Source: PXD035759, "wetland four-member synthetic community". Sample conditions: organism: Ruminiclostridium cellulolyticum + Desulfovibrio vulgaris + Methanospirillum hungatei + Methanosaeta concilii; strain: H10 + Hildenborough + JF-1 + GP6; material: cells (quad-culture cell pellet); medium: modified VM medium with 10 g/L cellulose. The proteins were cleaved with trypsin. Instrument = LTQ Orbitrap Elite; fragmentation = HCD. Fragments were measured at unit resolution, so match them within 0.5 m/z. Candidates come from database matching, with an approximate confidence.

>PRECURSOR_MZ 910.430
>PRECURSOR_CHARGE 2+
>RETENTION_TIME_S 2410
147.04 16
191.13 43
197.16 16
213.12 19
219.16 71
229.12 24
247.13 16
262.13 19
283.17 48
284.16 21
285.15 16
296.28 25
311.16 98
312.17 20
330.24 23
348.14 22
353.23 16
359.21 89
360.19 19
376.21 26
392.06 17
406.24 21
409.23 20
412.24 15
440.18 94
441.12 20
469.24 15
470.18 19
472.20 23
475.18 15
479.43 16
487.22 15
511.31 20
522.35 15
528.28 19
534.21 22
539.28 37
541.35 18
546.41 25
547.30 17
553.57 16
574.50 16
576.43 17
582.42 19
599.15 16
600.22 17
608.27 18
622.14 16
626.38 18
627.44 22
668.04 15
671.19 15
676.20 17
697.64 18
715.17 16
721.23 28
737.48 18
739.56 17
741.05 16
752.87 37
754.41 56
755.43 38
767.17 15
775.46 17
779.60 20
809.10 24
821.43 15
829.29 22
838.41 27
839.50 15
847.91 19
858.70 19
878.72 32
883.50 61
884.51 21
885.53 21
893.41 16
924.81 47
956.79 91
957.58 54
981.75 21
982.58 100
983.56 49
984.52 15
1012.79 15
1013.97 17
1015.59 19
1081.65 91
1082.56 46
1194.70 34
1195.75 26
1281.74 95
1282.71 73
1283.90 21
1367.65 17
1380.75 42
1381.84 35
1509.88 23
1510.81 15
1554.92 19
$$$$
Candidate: M[Oxidation]YEVSLVVEGYQSSGR
Confidence: 99%
Mods: oxidation on M1 | Intensity explained: 43% | Neutral mass: 1818.845 Da | Order not fixed by the main ion series: M1-Y2, G10-Y11, S13-R16
Annotated peaks:
  283.17 a2
  311.16 b2
  406.24 y4
  412.24 a3
  440.18 b3
  441.12 b3+i
  511.31 a4
  534.21 y5
  539.28 b4
  541.35 y10²⁺
  608.27 b5-H2O
  626.38 b5
  754.41 y7
  838.41 b7
  839.50 b7+i
  883.50 y8
  884.51 y8+i
  982.58 y9
  983.56 y9+i
  1081.65 y10
  1082.56 y10+i
  1194.70 y11
  1195.75 y11+i
  1281.74 y12
  1282.71 y12+i
  1380.75 y13
  1381.84 y13+i
  1509.88 y14
  1510.81 y14+i